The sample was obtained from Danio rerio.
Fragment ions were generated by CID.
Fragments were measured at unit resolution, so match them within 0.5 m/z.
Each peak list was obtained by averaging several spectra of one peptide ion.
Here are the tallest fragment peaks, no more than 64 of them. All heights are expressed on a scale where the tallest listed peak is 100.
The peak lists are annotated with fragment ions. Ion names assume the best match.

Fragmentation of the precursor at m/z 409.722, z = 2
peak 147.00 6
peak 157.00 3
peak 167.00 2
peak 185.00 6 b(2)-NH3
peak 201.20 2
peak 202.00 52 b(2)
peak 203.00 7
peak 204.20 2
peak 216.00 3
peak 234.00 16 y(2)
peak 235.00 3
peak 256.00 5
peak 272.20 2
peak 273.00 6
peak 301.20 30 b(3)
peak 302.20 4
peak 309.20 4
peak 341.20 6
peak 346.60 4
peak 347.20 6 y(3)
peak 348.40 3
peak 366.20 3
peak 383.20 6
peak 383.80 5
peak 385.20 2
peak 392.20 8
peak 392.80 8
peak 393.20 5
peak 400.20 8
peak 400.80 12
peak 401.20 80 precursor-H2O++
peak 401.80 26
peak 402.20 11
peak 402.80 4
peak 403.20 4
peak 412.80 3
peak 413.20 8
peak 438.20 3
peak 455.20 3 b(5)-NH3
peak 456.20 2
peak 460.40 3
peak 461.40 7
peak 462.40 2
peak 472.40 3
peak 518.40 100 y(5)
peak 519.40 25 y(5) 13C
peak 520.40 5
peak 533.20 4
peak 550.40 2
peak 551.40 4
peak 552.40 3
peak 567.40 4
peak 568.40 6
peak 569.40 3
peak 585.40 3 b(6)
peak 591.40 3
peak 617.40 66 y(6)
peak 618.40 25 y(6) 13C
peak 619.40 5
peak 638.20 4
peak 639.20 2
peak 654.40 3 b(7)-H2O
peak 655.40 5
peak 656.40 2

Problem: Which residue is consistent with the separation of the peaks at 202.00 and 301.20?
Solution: That is a gap of 99.20, so it matches valine (V) (residue mass 99.07).

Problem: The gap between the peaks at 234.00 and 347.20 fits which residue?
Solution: They sit 113.20 apart, and that matches leucine or isoleucine (L/I) (residue mass 113.08).

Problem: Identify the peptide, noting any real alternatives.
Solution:
1) SNVGNLSK | confident

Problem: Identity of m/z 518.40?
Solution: The signal at m/z 518.40 corresponds to y(5), namely the last 5 residues (GNLSK), charge 1+.

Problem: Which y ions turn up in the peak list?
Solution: y2, y3, y5 and y6.